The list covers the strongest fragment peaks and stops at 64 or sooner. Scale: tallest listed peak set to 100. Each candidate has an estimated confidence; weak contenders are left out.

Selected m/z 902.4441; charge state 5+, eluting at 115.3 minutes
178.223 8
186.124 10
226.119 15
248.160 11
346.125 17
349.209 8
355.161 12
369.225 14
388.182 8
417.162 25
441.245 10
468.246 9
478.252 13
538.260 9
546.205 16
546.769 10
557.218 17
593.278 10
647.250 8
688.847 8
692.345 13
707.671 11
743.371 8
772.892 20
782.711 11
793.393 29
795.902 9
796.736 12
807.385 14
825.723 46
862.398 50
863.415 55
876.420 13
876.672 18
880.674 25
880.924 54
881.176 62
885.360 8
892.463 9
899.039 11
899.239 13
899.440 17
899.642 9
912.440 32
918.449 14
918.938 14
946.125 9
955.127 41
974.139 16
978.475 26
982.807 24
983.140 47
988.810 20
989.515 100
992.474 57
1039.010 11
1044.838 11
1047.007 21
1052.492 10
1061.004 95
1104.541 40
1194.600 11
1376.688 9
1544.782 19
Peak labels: 248.160 [y2] | 349.209 [y3] | 478.252 [y4] | 593.278 [y5] | 692.345 [y6] | 793.393 [y7] | 892.463 [y8] | 989.515 [y9] | 1104.541 [y10] | 1376.688 [y13] | 688.847 [y13^2] | 1544.782 [y15] | 772.892 [y15^2] | 1194.600 [y22^2] | 796.736 [y22^3] | 807.385 [b7] | 546.769 [b9^2] | 862.398 [b15^2] | 918.938 [b16^2] | 992.474 [b17^2] | 1061.004 [b18^2] | 707.671 [b18^3] | 782.711 [b20^3] | 825.723 [b21^3] | 863.415 [b22^3] | 912.440 [b23^3] | 955.127 [b24^3] | 988.810 [b25^3] | 1044.838 [b27^3] | 538.260 [b9-17^2] | 1052.492 [b18-17^2] | 899.039 [precursor-17^5] | 186.124 [internal-GK] | 226.119 [internal-PQ] | 346.125 [internal-DET] | 355.161 [internal-PQE] | 388.182 [internal-SGKD] | 441.245 [internal-PASGK] | 468.246 [internal-PQEL] | 743.371 [internal-PQELFQ] | 899.239 [precursor-17^5 M+1] | 899.440 [precursor-17^5 M+2] | 899.642 [precursor-17^5 M+3]
Peptide matches:
- RQQGAHEERPQFSGDLFHPQELFQTPASGKDPVTVDETTK (very strong, 99%)
PTMs: none
Calculated mass: 4507.1793 Da
Cleavages seen: 22 of 39
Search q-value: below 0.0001
Source protein: Proliferation marker protein Ki-67 (Mki67, E9PVX6)
Species: Mus musculus
Residues the ladder does not order: R1-E7, E8-R9, P10-D15, P19-Q20, P26-A27, S28-K30, T39-K40

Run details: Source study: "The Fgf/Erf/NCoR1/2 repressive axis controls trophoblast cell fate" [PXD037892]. Taxonomy: Mus musculus. Anti-FLAG M2 co-immunoprecipitation from nuclear extracts of Tbl1x-3xFlag trophoblast stem cells; on-bead trypsin/LysC digestion; nano RSLC coupled to Orbitrap Fusion Lumos or Q Exactive HF. Experimental condition: strain: TSGFP trophoblast stem cell line; material: trophoblast stem cells; genotype: Tbl1x-3xFlag overexpression; treatment: PD0325901; dose: 3 µM; extract: anti-FLAG co-immunoprecipitation of nuclear extract, on-bead digest; method: Orbitrap Fusion Lumos. The peptides come from proteins digested with trypsin. Ions fragmented via HCD.